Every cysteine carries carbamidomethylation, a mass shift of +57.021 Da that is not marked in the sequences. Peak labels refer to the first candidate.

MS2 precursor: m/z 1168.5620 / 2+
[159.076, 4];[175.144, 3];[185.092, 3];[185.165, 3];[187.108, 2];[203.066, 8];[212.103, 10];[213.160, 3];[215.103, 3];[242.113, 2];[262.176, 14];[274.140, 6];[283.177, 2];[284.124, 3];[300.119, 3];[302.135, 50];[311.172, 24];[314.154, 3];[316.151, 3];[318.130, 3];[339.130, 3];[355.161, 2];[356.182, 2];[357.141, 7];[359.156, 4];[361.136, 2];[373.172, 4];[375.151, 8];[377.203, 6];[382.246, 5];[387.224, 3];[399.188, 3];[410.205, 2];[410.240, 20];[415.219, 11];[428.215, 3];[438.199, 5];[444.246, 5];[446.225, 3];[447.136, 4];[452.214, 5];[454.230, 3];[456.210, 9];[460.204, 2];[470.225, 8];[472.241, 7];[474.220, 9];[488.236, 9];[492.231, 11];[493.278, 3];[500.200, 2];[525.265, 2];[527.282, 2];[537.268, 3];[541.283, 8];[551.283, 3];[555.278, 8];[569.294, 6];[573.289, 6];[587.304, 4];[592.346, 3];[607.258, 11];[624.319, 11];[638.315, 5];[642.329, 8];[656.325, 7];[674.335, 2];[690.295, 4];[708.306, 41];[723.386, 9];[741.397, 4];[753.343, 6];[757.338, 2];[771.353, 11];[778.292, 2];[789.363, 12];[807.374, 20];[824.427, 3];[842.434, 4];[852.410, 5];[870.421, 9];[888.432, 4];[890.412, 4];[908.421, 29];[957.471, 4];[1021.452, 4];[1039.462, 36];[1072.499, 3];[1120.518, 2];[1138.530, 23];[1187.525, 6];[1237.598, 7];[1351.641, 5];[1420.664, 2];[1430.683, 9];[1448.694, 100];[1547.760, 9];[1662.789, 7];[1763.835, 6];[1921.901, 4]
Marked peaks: -
Best candidate: not identified

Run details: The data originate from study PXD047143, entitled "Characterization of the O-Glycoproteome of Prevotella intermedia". Material from Prevotella intermedia ATCC 25611 = DSM 20706 was analysed. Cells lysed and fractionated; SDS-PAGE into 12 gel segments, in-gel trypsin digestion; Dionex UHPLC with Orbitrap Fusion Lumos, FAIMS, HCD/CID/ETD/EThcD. The sample: strain: ATCC 25611. The enzyme used for digestion was trypsin. Instrument = Orbitrap Fusion Lumos.